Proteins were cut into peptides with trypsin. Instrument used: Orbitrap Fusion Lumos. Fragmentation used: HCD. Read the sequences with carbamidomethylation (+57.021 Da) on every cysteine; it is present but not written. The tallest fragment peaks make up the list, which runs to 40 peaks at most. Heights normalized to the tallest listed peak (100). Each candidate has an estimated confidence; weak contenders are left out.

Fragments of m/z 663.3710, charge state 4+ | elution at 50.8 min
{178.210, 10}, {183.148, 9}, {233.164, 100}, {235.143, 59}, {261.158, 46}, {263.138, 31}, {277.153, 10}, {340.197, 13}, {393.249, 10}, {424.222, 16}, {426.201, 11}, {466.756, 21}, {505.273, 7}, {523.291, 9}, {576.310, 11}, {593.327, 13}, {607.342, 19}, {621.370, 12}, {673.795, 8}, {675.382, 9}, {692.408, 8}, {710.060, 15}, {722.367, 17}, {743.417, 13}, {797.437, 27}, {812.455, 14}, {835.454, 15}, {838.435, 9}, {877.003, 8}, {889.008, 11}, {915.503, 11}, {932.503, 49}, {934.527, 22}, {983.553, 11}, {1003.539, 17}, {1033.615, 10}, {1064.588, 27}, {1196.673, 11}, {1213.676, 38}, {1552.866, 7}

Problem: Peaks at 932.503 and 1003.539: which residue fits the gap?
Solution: The two peaks differ by 71.036; this matches alanine (A), residue mass 71.037.

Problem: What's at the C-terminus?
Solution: The residue is lysine (K).

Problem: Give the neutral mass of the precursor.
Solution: Neutral mass: 2649.455 Da; formula: (m/z − 1.00728) × 4.

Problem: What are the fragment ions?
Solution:
ion	m/z
y3 +FVK	393.25
y5 +AE	593.33
y6 +E	722.37
y7 +L	835.45
y8 +P	932.50
y8++	466.76
y9 +A	1003.54
y11 +PL	1213.68
y11++	607.34
y14 +PNK	1552.87
y15++ +A	812.46
y19++	1064.59
y19+++	710.06
y21+++ +YV	797.44
b2 +FL	261.16
b3 +Y	424.22
b4 +V	523.29
b4-H2O	505.27
a2	233.16
YV-CO internal	235.14
YV internal	263.14
LY internal	277.15
PNK internal	340.20
YVY internal	426.20
PNKPLA internal	621.37

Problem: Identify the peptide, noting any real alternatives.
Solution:
1. FLYVYVNKAPNKPLAPLEAEFVK	99%

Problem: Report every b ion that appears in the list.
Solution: b2, b3 and b4.